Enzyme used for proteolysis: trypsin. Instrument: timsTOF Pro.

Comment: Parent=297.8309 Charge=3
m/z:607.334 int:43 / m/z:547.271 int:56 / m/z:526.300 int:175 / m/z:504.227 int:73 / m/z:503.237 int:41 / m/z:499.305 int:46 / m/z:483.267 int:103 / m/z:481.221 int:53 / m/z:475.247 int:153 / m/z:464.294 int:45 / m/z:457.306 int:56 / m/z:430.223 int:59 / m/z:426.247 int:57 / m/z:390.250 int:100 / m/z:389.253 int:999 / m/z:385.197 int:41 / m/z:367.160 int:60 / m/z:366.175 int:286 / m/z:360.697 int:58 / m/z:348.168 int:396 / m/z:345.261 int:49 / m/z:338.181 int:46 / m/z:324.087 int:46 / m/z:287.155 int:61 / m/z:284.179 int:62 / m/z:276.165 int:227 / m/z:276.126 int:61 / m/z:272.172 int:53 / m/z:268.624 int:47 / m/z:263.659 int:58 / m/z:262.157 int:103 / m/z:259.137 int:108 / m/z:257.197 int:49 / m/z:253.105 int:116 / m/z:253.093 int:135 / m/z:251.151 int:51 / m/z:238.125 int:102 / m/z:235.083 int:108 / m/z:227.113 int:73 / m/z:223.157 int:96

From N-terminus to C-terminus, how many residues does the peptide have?
Residues: 7.

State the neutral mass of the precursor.
Applying (m/z − 1.00728) × 3 yields 890.471 Da.

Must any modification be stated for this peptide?
No modification to report.

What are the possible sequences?
HDLHLTR
Reliability: 0.95
Also possible: none

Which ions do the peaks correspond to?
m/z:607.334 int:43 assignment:unassigned / m/z:547.271 int:56 assignment:unassigned / m/z:526.300 int:175 assignment:y4 / m/z:504.227 int:73 assignment:unassigned / m/z:503.237 int:41 assignment:b4 / m/z:499.305 int:46 assignment:unassigned / m/z:483.267 int:103 assignment:unassigned / m/z:481.221 int:53 assignment:unassigned / m/z:475.247 int:153 assignment:unassigned / m/z:464.294 int:45 assignment:unassigned / m/z:457.306 int:56 assignment:unassigned / m/z:430.223 int:59 assignment:unassigned / m/z:426.247 int:57 assignment:unassigned / m/z:390.250 int:100 assignment:unassigned / m/z:389.253 int:999 assignment:y3 / m/z:385.197 int:41 assignment:unassigned / m/z:367.160 int:60 assignment:unassigned / m/z:366.175 int:286 assignment:b3 / m/z:360.697 int:58 assignment:unassigned / m/z:348.168 int:396 assignment:b3-H2O / m/z:345.261 int:49 assignment:unassigned / m/z:338.181 int:46 assignment:a3 / m/z:324.087 int:46 assignment:unassigned / m/z:287.155 int:61 assignment:unassigned / m/z:284.179 int:62 assignment:unassigned / m/z:276.165 int:227 assignment:y2 / m/z:276.126 int:61 assignment:unassigned / m/z:272.172 int:53 assignment:unassigned / m/z:268.624 int:47 assignment:unassigned / m/z:263.659 int:58 assignment:y4²⁺ / m/z:262.157 int:103 assignment:unassigned / m/z:259.137 int:108 assignment:y2-NH3 / m/z:257.197 int:49 assignment:unassigned / m/z:253.105 int:116 assignment:unassigned / m/z:253.093 int:135 assignment:b2 / m/z:251.151 int:51 assignment:internal LH / m/z:238.125 int:102 assignment:unassigned / m/z:235.083 int:108 assignment:b2-H2O / m/z:227.113 int:73 assignment:unassigned / m/z:223.157 int:96 assignment:internal LH-CO

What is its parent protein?
Elongation factor G (fusA, A0A5C6KWV3), residues 4 to 10.